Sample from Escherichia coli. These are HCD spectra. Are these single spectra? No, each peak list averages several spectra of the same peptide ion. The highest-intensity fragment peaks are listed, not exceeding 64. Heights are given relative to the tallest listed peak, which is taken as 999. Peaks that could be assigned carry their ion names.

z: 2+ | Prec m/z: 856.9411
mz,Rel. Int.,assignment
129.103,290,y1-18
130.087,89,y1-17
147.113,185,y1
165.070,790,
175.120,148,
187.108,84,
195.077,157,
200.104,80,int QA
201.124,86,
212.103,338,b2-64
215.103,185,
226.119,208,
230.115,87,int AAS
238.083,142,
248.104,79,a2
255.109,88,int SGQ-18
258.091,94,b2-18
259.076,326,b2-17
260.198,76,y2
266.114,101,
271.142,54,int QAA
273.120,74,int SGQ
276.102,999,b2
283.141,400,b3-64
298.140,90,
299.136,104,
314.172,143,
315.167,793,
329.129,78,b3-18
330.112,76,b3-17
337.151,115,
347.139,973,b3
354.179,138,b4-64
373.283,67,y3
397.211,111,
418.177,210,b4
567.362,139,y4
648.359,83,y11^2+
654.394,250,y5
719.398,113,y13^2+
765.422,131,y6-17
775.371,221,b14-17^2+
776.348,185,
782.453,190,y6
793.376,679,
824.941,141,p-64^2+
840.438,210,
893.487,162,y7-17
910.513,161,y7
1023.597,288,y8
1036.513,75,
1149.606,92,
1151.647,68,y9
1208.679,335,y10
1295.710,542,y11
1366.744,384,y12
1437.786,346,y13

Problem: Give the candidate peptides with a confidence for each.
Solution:
1. M[Oxidation]QAASGQLQQSH[Carbamidomethyl]LLK: 0.99

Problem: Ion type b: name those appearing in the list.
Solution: b2, b3 and b4.

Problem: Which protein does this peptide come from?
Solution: Large ribosomal subunit protein uL29 (rpmC, P0A7M6), residues 30 to 44.

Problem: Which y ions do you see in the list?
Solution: y1, y2, y3, y4, y5, y6, y7, y8, y9, y10, y11, y12 and y13.